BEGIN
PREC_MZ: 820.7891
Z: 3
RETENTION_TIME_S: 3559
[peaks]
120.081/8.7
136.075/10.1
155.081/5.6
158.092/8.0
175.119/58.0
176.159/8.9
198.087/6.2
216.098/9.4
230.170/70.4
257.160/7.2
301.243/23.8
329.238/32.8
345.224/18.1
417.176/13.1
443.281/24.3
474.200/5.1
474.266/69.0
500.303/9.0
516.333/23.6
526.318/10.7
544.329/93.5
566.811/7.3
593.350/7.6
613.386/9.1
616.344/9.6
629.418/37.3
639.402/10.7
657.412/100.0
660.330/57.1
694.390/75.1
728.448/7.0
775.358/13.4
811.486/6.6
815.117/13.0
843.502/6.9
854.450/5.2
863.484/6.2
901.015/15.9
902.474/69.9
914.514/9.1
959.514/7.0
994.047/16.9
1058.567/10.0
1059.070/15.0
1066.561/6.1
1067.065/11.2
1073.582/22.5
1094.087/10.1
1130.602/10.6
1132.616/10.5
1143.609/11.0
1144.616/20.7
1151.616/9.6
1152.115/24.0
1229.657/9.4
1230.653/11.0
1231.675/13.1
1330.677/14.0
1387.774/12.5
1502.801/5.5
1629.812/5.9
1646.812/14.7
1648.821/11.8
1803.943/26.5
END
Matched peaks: y1 +R = 175.119; y3 +AV = 345.224; y4 +E = 474.266; y6 +AD = 660.330; y7 +D = 775.358; y8 +K[TMT6plex] = 1132.616; y8 2+ = 566.811; y9 +V = 1231.675; y9 2+ = 616.344; y11 +GV = 1387.774; y11 2+ = 694.390; y12 +D = 1502.801; y15 +PGF = 1803.943; y15 2+ = 902.474; y18 2+ +NTI = 1066.561; b1 +[TMT6plex]-V = 329.238; b2 +N = 443.281; b3 +T = 544.329; b4 +I = 657.412; b6 +PG = 811.486; b8 +FD = 1073.582; b9 +G = 1130.602; b12 2+ +VVK[TMT6plex] = 843.502; b13 2+ +D = 901.015; b15 2+ +AD = 994.047; b16 2+ +E = 1058.567; b17 2+ +A = 1094.087; y1-NH3 = 158.092; y2-NH3 = 257.160; b3-H2O = 526.318; b4-H2O = 639.402; a1 = 301.243; a3 = 516.333; a4 = 629.418; precursor-NH3 3+ = 815.117; int. PG = 155.081; int. NT-H2O = 198.087; int. NT = 216.098; int. PGFD = 417.176; int. PGFDG = 474.200; Imm-F = 120.081; tag ion = 230.170; b16 2+ isotope = 1059.070; y18 2+ isotope = 1067.065
Putative peptide: [TMT6plex]-VNTIPGFDGVVK[TMT6plex]DADEAVR, 0.99
Molecular formula: C103[13C]8H180N26[15N]2O34 | Calculated mass: 2459.3426 Da | Intensity explained: 84% | Bond coverage: 16 of 18 | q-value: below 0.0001 | Source protein: Propionyl-CoA carboxylase alpha chain, mitochondrial (Pcca, Q91ZA3) | Location: 185-203 | Protein's organism: Mus musculus | Observed mass: 2459.345 Da

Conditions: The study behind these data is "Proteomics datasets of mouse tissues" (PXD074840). The sample under study is from Mus musculus. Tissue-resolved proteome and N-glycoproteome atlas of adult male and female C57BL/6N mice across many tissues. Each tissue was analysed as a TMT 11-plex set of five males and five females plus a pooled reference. Sample details: strain: C57BL/6N; sex: male and female mixed in TMT set. Protease used: trypsin. Instrument: Orbitrap Exploris 240, HCD.